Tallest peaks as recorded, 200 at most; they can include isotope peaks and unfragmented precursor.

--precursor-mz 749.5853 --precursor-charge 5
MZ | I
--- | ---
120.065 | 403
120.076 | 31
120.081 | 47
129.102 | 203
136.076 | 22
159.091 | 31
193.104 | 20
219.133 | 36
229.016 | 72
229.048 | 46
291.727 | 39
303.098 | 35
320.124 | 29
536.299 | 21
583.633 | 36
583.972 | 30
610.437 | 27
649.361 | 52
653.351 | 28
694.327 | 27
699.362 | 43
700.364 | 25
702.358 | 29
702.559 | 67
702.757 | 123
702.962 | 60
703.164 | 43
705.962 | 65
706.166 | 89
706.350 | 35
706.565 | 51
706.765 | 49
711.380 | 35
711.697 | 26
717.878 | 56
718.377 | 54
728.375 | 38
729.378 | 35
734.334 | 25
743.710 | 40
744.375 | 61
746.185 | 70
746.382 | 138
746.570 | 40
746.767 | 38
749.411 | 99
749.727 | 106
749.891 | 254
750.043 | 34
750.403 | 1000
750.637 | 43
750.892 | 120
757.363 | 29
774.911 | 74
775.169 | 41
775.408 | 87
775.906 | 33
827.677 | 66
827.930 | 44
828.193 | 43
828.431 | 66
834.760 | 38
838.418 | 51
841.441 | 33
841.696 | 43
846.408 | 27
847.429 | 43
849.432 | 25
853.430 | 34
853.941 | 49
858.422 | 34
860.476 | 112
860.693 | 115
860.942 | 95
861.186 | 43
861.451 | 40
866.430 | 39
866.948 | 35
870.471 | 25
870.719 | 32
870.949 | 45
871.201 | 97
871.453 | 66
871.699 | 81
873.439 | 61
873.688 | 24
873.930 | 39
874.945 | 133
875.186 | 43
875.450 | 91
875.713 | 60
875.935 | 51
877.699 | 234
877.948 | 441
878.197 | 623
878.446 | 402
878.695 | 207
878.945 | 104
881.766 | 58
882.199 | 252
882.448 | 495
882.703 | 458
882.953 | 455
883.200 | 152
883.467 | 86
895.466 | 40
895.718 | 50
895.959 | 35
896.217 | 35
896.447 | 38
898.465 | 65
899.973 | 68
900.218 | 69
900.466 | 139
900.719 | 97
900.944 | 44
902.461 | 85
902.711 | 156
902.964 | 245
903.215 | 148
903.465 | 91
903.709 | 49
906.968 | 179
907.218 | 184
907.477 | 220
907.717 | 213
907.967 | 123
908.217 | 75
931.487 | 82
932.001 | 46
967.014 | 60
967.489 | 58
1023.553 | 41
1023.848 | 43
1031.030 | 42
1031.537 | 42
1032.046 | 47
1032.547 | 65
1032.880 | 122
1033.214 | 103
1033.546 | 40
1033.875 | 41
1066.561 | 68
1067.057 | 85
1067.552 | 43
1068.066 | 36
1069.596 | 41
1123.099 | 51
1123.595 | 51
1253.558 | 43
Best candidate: KRIVITGDADIDHDQALAQAIKEAKEQHPDMSVT
Certainty: 90%
Not ruled out: -
Theoretical neutral mass: 3742.8948 Da | Explained intensity: 16% | Bonds covered: 14 of 33 | From protein: Band 4.1-like protein 3 (EPB41L3, Q9Y2J2) | Protein positions: 1037-1070 | Organism: Homo sapiens | Neutral mass: 3742.890 Da | Residues whose order the peaks leave open: K1-I5, T6-D10, I11-D12, Q15-A16, K22-H28, P29-S32
Fragment ions: 120.065 [y1], 219.133 [y2], 583.633 [b16+++], 583.972 [b16+++ 13C], 610.437 [b5], 649.361 [b12++], 711.380 [b20+++], 717.878 [b13++], 718.377 [b13++ 13C], 746.185 [p-NH3^5], 746.382 [p-NH3^5 13C], 775.408 [b14++], 775.906 [b14++ 13C], 866.430 [b16-NH3++], 874.945 [b16++], 875.450 [b16++ 13C], 931.487 [b17++], 967.014 [b18++], 1031.030 [b19++], 1031.537 [b19++ 13C], 1032.046 [b19++ 13C2], 1032.547 [b28+++], 1032.880 [b28+++ 13C], 1033.214 [b28+++ 13C2], 1033.546 [b28+++ 13C3], 1066.561 [b20++], 1067.057 [b20++ 13C], 1067.552 [b20++ 13C2], 1069.596 [b10], 1123.099 [b21++], 1123.595 [b21++ 13C]

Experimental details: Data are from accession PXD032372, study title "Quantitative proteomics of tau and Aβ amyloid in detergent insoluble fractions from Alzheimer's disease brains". The sample originates from Homo sapiens. The sample: material: frontal cortex; clinical group: Alzheimer's disease. Digestion was done with Lys-N. Instrument: Orbitrap Eclipse, HCD.